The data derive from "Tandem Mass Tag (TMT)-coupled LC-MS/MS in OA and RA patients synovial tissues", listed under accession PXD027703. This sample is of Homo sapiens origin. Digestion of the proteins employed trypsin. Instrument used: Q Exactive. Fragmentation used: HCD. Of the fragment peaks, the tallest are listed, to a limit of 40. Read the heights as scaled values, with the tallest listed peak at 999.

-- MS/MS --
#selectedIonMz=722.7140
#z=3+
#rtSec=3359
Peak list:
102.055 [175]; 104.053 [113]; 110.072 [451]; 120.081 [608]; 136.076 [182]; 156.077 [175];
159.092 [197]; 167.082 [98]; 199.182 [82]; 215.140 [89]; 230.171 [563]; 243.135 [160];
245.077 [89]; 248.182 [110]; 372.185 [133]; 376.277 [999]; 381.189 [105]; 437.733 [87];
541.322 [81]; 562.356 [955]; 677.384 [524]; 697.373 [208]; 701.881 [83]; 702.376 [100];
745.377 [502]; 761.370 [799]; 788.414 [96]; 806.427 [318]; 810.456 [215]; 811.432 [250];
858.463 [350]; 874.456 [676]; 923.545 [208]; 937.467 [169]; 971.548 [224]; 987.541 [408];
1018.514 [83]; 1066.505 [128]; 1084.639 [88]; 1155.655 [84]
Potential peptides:
  (+229.16)-M(+15.99)GPTELLIEMEDWK(+229.16) - 0.99
Calculated mass: 2165.1154 Da
Explained intensity: 65%
Organism: Homo sapiens
Neutral mass: 2165.120 Da
Stretches of unproven order: M1-E5
Ion assignments: 376.28 y1 | 562.36 y2 | 677.38 y3 | 806.43 y4 | 937.47 y5 | 1066.51 y6 | 761.37 b5 | 874.46 b6 | 987.54 b7 | 788.41 y4-H2O | 697.37 b5-CH4SO | 810.46 b6-CH4SO | 923.55 b7-CH4SO | 215.14 internal EL-CO | 243.14 internal EL | 245.08 internal ED | 102.06 imm(E) | 104.05 imm(M) | 159.09 imm(W) | 230.17 intact tag